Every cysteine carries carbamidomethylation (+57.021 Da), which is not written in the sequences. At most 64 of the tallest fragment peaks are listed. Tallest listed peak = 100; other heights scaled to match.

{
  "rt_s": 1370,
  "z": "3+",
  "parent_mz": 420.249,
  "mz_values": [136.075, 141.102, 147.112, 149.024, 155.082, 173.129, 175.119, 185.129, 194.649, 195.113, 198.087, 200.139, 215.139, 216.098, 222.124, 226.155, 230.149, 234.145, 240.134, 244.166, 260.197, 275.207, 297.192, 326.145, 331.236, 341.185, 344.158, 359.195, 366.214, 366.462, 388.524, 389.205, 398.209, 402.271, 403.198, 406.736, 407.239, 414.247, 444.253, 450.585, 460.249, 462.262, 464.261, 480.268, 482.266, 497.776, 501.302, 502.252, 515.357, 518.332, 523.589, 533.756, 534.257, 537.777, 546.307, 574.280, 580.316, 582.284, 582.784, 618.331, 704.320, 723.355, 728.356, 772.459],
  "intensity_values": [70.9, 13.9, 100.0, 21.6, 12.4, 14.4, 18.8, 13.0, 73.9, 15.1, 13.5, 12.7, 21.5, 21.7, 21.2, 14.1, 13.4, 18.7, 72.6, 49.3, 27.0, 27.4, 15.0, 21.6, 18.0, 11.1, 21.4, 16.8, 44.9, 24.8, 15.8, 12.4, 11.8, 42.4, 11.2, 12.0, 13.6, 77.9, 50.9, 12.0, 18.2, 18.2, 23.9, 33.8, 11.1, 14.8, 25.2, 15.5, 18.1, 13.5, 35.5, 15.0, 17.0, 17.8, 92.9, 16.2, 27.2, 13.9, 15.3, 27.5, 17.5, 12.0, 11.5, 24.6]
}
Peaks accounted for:
  147.112 y1
  414.247 precursor-H2O+++
  240.134 b2-H2O
  402.271 y4
  260.197 y2
  501.302 y9++
  772.459 y7
  515.357 y5
  331.236 y3
  359.195 b3
  230.149 a2
  341.185 b3-H2O
Call: EKTKEQLAALK
Match confidence: 0.99
PTMs: none
Formula: C55H99N15O18
Matched intensity: 27%
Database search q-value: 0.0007
From protein: ATPase inhibitor, mitochondrial (Atp5if1, G3H1Z3)
Location: 61-71
Measured neutral mass: 1257.725 Da

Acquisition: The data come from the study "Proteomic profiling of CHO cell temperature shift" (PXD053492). Species of origin: Cricetulus griseus. Recorded for this sample: strain: CHO-K1 (monoclonal antibody producing); material: cells; medium: SFM-II; treatment: 37 °C (no shift). Proteins were cut into peptides with trypsin. The spectra come from Orbitrap Eclipse, and fragmentation was by HCD.